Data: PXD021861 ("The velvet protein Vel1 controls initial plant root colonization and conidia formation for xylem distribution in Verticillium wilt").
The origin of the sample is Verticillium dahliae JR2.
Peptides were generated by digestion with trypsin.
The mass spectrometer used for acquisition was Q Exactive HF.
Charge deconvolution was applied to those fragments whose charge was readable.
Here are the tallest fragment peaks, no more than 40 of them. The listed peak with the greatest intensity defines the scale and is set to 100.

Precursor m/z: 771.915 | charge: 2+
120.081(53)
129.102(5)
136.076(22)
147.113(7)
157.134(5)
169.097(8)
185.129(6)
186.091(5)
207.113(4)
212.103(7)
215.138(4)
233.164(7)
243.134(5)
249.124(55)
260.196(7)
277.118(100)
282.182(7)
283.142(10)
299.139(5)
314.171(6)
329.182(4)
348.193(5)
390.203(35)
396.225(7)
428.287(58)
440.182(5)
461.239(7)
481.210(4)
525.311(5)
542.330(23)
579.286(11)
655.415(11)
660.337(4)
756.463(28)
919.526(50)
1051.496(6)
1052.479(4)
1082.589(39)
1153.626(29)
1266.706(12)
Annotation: 147.11 = y1; 260.20 = y2; 428.29 = y4; 542.33 = y5; 655.42 = y6; 756.46 = y7; 919.53 = y8; 1082.59 = y9; 1153.63 = y10; 1266.71 = y11; 277.12 = b2; 390.20 = b3; 461.24 = b4; 129.10 = y1-H2O; 249.12 = a2; 157.13 = int(LA-CO); 169.10 = int(PA); 185.13 = int(LA); 212.10 = int(NP); 215.14 = int(TI); 243.13 = int(EL); 282.18 = int(PAI); 283.14 = int(NPA); 314.17 = int(ELA); 329.18 = int(TIN); 348.19 = int(LAY); 396.23 = int(INPA); 120.08 = F immonium; 136.08 = Y immonium
Sequences that fit:
1. FELAYYTINPAIK - 0.99
Modified residues: none; Intensity explained: 91%; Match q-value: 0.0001; Protein match: Argininosuccinate synthase (BJF96_g8571, A0A2J8D106); Protein positions: 129-141